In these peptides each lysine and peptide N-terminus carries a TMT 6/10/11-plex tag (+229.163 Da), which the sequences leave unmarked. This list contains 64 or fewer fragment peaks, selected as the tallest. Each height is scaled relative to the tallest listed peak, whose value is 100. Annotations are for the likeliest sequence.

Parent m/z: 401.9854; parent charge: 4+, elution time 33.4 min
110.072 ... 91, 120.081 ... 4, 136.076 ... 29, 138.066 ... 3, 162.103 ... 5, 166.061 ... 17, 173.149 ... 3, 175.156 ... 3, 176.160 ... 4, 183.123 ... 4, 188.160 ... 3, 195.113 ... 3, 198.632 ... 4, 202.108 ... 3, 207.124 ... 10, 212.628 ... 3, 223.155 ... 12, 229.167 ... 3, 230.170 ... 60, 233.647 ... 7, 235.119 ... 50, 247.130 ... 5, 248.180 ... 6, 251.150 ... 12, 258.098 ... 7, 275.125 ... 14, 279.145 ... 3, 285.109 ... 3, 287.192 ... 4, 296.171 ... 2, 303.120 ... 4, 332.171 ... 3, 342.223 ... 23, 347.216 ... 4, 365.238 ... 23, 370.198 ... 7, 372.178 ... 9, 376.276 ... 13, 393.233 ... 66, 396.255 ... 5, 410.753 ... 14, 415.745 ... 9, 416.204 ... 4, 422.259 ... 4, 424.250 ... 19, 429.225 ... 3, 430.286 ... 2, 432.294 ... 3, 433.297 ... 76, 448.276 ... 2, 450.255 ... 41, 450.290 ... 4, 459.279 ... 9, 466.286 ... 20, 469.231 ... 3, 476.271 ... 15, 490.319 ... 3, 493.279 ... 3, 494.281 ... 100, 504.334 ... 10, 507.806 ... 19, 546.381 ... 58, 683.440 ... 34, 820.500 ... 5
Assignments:
110.07 → immonium H
136.08 → immonium Y
195.11 → internal PP
207.12 → internal PH-CO
223.16 → internal HL-CO
230.17 → intact tag
235.12 → internal PH
247.13 → internal HH-CO
251.15 → internal HL
275.13 → internal HH
332.17 → internal PPH
342.22 → y4++
365.24 → a1
372.18 → internal PHH
376.28 → y1
393.23 → b1
410.75 → y5++
429.23 → internal PPPH
433.30 → y2
459.28 → y6++
466.29 → a2
469.23 → internal PPHH
476.27 → b2-H2O
494.28 → b2
507.81 → y7++
546.38 → y3
683.44 → y4
820.50 → y5
Proposed peptide: YTPPPHHLGK (99%)
Molecular formula: C70[13C]8H119N17[15N]2O17
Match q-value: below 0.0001
Order not shown by the fragments: none

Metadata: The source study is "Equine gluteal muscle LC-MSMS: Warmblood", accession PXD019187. Origin (species): Equus caballus. Sample details: strain: Warmblood; material: gluteus medius muscle; mixed groups: myofibrillar myopathy and control horses in one TMT10 set; extract: RIPA buffer protein extract, tryptic peptides. Protease used: trypsin. Instrument = Q Exactive HF.